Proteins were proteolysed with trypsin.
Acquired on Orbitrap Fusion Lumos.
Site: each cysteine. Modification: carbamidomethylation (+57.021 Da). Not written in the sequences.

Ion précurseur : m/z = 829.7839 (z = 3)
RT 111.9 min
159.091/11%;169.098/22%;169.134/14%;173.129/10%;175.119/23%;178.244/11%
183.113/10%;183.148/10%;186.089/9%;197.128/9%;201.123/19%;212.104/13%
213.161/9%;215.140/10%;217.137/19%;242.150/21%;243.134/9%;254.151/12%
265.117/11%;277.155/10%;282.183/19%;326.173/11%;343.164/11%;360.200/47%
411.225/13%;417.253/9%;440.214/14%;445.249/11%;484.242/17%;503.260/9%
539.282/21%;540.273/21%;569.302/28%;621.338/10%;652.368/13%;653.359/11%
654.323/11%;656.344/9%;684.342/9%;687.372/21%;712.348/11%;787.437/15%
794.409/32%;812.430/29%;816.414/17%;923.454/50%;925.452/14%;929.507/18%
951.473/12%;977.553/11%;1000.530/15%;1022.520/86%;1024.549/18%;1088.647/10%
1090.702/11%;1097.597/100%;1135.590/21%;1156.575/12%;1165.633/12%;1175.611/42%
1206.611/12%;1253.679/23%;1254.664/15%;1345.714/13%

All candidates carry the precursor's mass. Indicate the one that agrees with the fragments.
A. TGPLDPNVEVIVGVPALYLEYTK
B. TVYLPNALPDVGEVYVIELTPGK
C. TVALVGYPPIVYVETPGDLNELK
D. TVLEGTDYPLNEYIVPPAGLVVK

A, namely TGPLDPNVEVIVGVPALYLEYTK.

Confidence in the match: 99%
Annotation:
* 254.151 = internal GVP
* 282.183 = internal PAL
* 326.173 = internal PLD
* 343.164 = internal NVE
* 411.225 = y3
* 440.214 = internal LDPN
* 445.249 = internal PALY
* 484.242 = b5
* 539.282 = internal PNVEV
* 540.273 = y4
* 652.368 = internal PNVEVI
* 653.359 = y5
* 687.372 = internal PALYLE
* 794.409 = b8
* 816.414 = y6
* 923.454 = b9
* 929.507 = y7
* 1000.530 = y8
* 1022.520 = b10
* 1097.597 = y9
* 1135.590 = b11
* 1253.679 = y11